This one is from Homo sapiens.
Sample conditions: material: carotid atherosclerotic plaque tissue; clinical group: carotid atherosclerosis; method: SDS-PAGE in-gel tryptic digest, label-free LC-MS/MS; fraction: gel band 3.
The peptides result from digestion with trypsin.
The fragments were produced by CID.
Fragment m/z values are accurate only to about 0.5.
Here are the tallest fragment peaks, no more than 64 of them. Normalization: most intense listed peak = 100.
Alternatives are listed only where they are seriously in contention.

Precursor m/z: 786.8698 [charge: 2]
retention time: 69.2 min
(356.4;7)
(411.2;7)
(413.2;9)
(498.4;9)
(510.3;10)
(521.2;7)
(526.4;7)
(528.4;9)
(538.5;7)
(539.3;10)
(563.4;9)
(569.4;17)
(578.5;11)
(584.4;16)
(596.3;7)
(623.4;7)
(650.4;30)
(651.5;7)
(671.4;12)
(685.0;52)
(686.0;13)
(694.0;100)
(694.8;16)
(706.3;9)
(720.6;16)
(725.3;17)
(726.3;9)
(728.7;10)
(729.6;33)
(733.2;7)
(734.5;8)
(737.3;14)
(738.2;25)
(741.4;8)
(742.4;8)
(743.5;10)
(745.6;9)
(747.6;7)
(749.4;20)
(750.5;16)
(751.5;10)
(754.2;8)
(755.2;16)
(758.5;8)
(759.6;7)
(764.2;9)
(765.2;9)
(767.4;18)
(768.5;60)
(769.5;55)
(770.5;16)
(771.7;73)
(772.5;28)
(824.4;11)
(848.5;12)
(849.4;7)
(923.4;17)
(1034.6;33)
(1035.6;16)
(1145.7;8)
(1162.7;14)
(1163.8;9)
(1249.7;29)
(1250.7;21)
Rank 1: DAHSQGEVVSC(pam)LEK
Confidence: 70%
Other candidates: none
Neutral mass: 1571.725 Da
Labelled peaks:
ion	m/z
y12++	694.0
y12-H2O++	685.0
y13++	729.6
y9	1034.6
y5	650.4
y11	1249.7
y11 13C	1250.7
y6	749.4
b9	923.4
b7	725.3
y9 13C	1035.6
y10	1162.7
y7	848.5
b8	824.4
b5	539.3
y10 13C	1163.8
y4	563.4
b7 13C	726.3
y10-NH3	1145.7
b4	411.2
y5 13C	651.5
b5-H2O	521.2
y7 13C	849.4
b6	596.3